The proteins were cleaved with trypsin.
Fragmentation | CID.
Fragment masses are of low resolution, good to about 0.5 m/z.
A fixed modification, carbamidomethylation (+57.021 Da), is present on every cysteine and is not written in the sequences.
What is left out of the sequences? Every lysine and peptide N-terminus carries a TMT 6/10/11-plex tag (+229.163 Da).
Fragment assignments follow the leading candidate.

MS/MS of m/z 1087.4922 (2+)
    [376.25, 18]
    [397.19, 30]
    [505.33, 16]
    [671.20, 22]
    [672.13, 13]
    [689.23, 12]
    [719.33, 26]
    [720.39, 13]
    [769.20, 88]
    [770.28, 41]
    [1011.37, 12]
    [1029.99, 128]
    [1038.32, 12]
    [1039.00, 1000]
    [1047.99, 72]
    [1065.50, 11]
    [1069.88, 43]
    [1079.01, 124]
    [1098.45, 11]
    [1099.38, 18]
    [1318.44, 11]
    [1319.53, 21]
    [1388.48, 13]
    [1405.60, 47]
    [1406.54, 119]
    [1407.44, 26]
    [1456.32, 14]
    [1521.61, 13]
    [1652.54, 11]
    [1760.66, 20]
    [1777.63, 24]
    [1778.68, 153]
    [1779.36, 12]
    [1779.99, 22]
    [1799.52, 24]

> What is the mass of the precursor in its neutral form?
Multiplying (m/z − 1.00728) by 2 gives a neutral mass of 2172.970 Da.

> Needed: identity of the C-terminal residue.
Lysine, K.

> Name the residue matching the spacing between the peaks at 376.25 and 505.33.
The peaks are 129.08 apart, matching glutamate (E) with residue mass 129.04.

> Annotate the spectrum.
376.25 [y1], 397.19 [b1], 505.33 [y2], 671.20 [b4-H3PO4], 719.33 [y4], 720.39 [y4 iso1], 769.20 [b4], 770.28 [b4 iso1], 1039.00 [parent-H3PO4(2+)], 1065.50 [b8-H3PO4], 1405.60 [y10], 1777.63 [y13]

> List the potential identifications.
S(ph)PCDSGYSYETIEK, secure, 99%